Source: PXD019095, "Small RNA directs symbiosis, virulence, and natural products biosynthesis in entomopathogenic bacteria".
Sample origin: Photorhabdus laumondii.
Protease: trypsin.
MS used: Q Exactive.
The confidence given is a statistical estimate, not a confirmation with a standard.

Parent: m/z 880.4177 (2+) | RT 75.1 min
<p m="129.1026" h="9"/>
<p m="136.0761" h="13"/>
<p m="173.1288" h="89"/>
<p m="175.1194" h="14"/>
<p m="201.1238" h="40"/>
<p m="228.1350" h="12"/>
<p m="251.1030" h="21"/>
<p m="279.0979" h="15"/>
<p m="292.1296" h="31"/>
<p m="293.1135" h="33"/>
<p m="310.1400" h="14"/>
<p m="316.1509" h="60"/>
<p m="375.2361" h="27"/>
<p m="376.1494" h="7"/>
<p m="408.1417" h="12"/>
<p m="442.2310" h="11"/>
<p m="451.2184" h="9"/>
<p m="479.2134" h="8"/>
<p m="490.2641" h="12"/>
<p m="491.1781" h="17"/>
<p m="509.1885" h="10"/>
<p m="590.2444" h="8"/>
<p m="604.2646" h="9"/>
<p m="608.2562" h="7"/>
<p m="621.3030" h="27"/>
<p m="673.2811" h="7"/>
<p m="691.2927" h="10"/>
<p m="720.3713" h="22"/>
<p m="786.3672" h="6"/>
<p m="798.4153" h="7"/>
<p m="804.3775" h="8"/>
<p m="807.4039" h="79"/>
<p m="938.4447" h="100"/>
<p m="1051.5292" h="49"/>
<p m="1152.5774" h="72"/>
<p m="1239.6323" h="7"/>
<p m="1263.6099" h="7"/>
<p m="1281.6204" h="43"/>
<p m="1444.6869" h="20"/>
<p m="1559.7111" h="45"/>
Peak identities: y1 (175.1194), y3 (375.2361), y4 (490.2641), y5 (621.3030), y6 (720.3713), y7 (807.4039), y8 (938.4447), y9 (1051.5292), y10 (1152.5774), y11 (1281.6204), y12 (1444.6869), y13 (1559.7111), b2 (201.1238), b3 (316.1509), b4 (479.2134), b5 (608.2562), y11-H2O (1263.6099), b5-H2O (590.2444), b6-H2O (691.2927), b7-H2O (804.3775), a2 (173.1288), a4 (451.2184), internal-DY-CO (251.1030), internal-DY (279.0979), internal-YE (293.1135), internal-DYE (408.1417), internal-DYET (509.1885), Y immonium (136.0761)
Proposed peptides:
- TVDYETLMSVMDSLR - near certain, 99%
Calculated mass: 1758.8168 Da | Mass error: +2.3 ppm | Share of listed intensity explained: 86% | Bonds covered: 12 of 14 | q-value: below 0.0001 | From protein: Biopolymer transport protein ExbD (exbD, A0A6L9JRM0) | Position in protein: 109-123 | Protein's organism: Photorhabdus laumondii | Neutral mass: 1758.821 Da | Stretches of unproven order: T1-V2, S13-L14